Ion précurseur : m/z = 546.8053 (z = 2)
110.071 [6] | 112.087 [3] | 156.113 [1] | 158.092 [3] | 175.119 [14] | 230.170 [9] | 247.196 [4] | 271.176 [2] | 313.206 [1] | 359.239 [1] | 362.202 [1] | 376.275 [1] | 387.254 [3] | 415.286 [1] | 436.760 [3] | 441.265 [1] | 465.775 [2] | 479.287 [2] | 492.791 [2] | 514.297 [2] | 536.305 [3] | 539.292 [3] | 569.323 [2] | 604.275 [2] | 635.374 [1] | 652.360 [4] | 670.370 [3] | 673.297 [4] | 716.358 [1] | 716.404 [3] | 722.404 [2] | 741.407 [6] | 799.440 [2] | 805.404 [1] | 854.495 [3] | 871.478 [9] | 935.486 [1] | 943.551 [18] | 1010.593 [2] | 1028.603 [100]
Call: [+229.1629]-M[+15.9949]QQTALR
Estimated probability: 0.90
Could also be: none
Modified residues: a TMT 6/10/11-plex tag on the N-terminus and oxidation on M1; Molecular formula: C42[13C]4H82N13[15N]O14S; Theoretical neutral mass: 1091.5960 Da; Backbone bonds with an ion: 4 of 6; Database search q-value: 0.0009; Source protein: Uncharacterized protein (NEMVEDRAFT_v1g116629, A7SFL4); Protein positions: 94-100; Neutral mass: 1091.596 Da
Fragment annotation: 175.119 [y1+], 359.239 [y3+], 716.404 [y6+], 805.404 [b5+], 158.092 [y1-NH3+], 271.176 [y2-NH3+], 441.265 [b2-CH4SO+], 569.323 [b3-CH4SO+], 670.370 [b4-CH4SO+], 716.358 [b4-H2O+], 741.407 [b5-CH4SO+], 854.495 [b6-CH4SO+], 112.087 [Imm-R-NH3], 230.170 [cleaved tag]

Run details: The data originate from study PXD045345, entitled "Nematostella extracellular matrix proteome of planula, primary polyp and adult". The biological material was derived from Nematostella vectensis. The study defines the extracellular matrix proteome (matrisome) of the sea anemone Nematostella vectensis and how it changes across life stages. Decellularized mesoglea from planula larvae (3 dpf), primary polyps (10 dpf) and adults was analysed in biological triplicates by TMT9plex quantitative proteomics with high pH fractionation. Conditions of this sample: material: decellularized mesoglea (extracellular matrix). The protease used was trypsin. Note that the instrument was Q Exactive.